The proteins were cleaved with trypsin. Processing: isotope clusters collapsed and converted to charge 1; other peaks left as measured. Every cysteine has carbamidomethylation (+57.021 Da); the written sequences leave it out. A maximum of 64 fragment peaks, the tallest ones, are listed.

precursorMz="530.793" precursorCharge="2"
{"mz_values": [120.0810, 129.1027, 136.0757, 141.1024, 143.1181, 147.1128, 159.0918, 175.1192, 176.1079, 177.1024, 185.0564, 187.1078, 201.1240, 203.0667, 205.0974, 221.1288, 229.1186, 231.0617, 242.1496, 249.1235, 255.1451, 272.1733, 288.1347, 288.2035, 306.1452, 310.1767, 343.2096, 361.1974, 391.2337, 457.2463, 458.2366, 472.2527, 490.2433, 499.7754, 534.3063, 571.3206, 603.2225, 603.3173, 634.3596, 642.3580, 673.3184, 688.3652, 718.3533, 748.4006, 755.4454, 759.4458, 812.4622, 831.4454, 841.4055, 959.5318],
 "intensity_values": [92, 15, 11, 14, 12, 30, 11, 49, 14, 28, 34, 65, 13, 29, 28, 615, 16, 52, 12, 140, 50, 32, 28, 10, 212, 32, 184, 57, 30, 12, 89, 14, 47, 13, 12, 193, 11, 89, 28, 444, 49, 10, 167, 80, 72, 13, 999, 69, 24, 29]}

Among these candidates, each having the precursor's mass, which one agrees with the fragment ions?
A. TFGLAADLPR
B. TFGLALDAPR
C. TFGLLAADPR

Option: B; peptide: TFGLALDAPR. b and y ions that find a matching peak: 9 for A, 11 for B and 9 for C.

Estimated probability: 0.99
Peaks accounted for:
m/z 120.0810: imm F
m/z 175.1192: y1
m/z 177.1024: internal FG-CO
m/z 201.1240: internal LD-CO
m/z 205.0974: internal FG
m/z 221.1288: a2
m/z 229.1186: internal LD
m/z 242.1496: internal GLA
m/z 249.1235: b2
m/z 255.1451: y2-NH3
m/z 272.1733: y2
m/z 288.1347: b3-H2O
m/z 306.1452: b3
m/z 343.2096: y3
m/z 458.2366: y4
m/z 472.2527: b5-H2O
m/z 571.3206: y5
m/z 642.3580: y6
m/z 755.4454: y7
m/z 812.4622: y8
m/z 959.5318: y9